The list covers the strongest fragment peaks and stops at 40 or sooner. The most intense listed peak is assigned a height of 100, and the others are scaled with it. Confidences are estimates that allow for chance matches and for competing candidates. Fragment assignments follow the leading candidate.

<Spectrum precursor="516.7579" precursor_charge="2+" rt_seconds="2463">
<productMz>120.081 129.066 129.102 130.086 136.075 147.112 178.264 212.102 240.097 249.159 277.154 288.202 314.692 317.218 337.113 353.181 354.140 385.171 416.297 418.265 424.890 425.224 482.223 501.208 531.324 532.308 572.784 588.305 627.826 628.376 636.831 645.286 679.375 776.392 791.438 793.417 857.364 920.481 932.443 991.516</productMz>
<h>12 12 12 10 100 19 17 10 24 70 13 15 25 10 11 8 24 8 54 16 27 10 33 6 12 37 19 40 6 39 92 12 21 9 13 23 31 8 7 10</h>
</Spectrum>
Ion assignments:
147.112: y1
317.218: y3
418.265: y4
532.308: y5
679.375: y6
793.417: y7
240.097: b2
354.140: b3
501.208: b4
129.102: y1-H2O
130.086: y1-NH3
776.392: y7-NH3
337.113: b3-NH3
212.102: a2
120.081: imm(F)
Match: [Gln->pyro-Glu]-QQNFNTGIK
Assignment confidence: 99%
Mods: cyclisation to pyroglutamate on the N-terminus; Molecular formula: C45H69N13O15; Calculated monoisotopic mass: 1031.5036 Da; Precursor mass error: -2.3 ppm; Cleavages seen: 6 of 8; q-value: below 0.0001; Source protein: Spectrin alpha chain, non-erythrocytic 1 (SPTAN1, A0A2I3MT40); Location: 1801-1809; Residues whose order the peaks leave open: Q1-Q2, G7-I8

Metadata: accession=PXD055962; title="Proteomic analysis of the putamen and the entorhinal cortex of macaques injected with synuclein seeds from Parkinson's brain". Sample details: organism: Papio (baboon). Protease for the digest: trypsin. Fragmentation was carried out by HCD, with Orbitrap Fusion Lumos as the instrument.